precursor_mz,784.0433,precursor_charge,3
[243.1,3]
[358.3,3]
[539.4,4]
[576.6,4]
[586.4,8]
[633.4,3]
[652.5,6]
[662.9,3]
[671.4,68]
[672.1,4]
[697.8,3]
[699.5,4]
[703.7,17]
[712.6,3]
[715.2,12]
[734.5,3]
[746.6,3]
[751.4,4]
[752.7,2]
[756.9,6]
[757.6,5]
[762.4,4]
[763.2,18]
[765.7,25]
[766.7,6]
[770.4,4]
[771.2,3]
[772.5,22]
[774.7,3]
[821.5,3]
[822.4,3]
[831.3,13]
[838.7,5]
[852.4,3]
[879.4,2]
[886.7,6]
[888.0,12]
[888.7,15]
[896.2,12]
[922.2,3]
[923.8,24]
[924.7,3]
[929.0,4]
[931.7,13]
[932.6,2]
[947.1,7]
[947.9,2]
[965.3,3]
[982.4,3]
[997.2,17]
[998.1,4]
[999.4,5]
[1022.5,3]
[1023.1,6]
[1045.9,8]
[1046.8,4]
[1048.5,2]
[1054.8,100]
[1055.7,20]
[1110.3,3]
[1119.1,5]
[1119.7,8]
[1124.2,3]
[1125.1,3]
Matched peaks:
b2 243.1
b3 358.3
y4 539.4
y11^2 633.4
y5 652.5
y18^3 703.7
y12^2 715.2
y6 751.4
y13^2 765.7
y14^2 831.3
y15^2 888.0
b8 922.2
y16^2 923.8
y17^2 997.2
y18^2 1054.8
y19^2 1119.1
Candidates:
* IEDM[Oxidation]ANMTYLNEASVLHNLR (confidence 0.80)
* IEDMANM[Oxidation]TYLNEASVLHNLR (confidence 0.20)

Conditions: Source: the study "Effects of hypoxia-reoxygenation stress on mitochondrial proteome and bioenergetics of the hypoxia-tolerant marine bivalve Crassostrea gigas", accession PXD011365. The sample material stems from Magallana gigas. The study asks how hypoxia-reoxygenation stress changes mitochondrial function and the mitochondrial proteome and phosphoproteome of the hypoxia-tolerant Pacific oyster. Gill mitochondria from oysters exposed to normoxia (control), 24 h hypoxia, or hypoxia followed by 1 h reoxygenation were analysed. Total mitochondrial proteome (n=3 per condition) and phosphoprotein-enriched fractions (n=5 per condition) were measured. Sample conditions: material: gill mitochondria. The protease used was trypsin. The fragments were produced by CID. Expect fragment mass errors of up to 0.5 m/z.